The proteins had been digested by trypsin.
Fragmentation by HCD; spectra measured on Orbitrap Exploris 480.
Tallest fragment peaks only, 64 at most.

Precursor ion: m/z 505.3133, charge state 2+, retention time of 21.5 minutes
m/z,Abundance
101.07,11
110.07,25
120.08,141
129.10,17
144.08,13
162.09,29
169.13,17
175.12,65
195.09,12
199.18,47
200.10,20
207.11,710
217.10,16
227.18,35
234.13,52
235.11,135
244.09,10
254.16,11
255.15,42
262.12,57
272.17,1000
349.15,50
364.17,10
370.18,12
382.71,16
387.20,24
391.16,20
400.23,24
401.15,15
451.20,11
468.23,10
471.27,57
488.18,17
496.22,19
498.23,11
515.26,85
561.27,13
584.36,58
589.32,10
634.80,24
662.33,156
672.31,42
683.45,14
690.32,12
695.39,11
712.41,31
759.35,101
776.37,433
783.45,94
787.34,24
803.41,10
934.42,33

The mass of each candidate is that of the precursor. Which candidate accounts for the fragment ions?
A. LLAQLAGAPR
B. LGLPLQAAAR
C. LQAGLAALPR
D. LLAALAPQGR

A; LLAQLAGAPR. For the b and y ions, the match counts are 8 for A, 1 for B, 2 for C and 4 for D.

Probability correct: 99%
Fragment matches: 175.12 [y1], 272.17 [y2], 400.23 [y4], 471.27 [y5], 584.36 [y6], 712.41 [y7], 783.45 [y8], 227.18 [b2], 254.16 [y2-H2O], 255.15 [y2-NH3], 695.39 [y7-NH3], 199.18 [a2], 200.10 [int(AGA)], 101.07 [imm Q]